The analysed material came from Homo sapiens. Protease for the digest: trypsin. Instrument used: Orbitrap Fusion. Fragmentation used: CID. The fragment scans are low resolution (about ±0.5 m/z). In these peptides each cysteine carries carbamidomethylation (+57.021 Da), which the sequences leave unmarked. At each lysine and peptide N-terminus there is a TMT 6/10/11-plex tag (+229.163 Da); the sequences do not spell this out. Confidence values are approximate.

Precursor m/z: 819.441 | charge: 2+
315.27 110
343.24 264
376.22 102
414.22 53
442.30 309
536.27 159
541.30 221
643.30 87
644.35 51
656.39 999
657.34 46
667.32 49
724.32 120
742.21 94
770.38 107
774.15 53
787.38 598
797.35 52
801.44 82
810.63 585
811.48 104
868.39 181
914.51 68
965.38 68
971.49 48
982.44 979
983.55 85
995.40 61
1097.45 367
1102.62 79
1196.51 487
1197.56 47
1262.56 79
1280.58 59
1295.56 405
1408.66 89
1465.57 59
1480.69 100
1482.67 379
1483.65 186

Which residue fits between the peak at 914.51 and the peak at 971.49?
The interval measures 56.98 and matches glycine (G), residue mass 57.02.

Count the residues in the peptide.
11 amino acid residues.

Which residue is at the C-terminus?
Lysine, written K.

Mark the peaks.
y1 +K (376.22), y2 +C (536.27), y3 +M (667.32), y4 +G (724.32), y6 +GS (868.39), y7 +N (982.44), y8 +D (1097.45), y9 +V (1196.51), y10 +V (1295.56), b1 +L (343.24), b2 +V (442.30), b3 +V (541.30), b4 +D (656.39), b5 +N (770.38), b7 +GS (914.51), b8 +G (971.49), b9 +M (1102.62), b10 +C (1262.56), y7-NH3 (965.38), a1 (315.27), a2 (414.22), precursor-H2O 2+ (810.63), b4 13C (657.34), y7 13C (983.55), y9 13C (1197.56)

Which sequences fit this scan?
LVVDNGSGMCK [high, 99%]

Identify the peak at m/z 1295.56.
At m/z 1295.56 the ion is y10, which denotes the last 10 residues (VVDNGSGMCK), charge 1+.

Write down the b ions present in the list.
b1, b2, b3, b4, b5, b7, b8, b9 and b10.

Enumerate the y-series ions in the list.
y1, y2, y3, y4, y6, y7, y8, y9 and y10.